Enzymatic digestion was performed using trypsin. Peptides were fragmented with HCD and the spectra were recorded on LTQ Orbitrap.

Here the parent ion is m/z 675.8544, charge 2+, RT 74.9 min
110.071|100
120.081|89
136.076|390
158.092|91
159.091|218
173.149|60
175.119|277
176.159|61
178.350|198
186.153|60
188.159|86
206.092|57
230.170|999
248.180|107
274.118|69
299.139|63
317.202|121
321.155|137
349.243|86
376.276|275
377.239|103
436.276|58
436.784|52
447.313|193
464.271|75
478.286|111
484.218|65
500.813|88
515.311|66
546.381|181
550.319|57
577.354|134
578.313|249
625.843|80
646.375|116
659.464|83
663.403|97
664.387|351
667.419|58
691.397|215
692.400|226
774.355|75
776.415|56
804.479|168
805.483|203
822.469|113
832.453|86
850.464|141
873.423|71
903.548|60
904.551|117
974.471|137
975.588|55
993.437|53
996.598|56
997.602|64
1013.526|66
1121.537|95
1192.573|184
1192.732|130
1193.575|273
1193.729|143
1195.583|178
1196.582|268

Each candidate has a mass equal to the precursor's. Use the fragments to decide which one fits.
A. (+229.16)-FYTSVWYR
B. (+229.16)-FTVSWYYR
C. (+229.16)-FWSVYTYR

(+229.16)-FTVSWYYR, option B. Matched b and y ions by option: 4 for A, 10 for B and 4 for C.

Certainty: 99%
Annotation:
m/z 120.081: immonium F
m/z 136.076: immonium Y
m/z 158.092: y1-NH3
m/z 159.091: immonium W
m/z 175.119: y1
m/z 230.170: whole tag
m/z 321.155: y2-NH3
m/z 349.243: a1
m/z 377.239: b1
m/z 478.286: b2
m/z 484.218: y3-NH3
m/z 577.354: b3
m/z 646.375: b4-H2O
m/z 664.387: b4
m/z 774.355: y5
m/z 822.469: a5
m/z 832.453: b5-H2O
m/z 850.464: b5
m/z 873.423: y6
m/z 974.471: y7
m/z 1013.526: b6
Further peaks fit a co-eluting peptide: (+229.16)-SFNLIVAK(+229.16), charge 2, m/z 675.43; its peaks: y1 376.276, y2 447.313, b2 464.271, y3 546.381, b3 578.313, y4 659.464, b4 691.397, b5 804.479, b6 903.548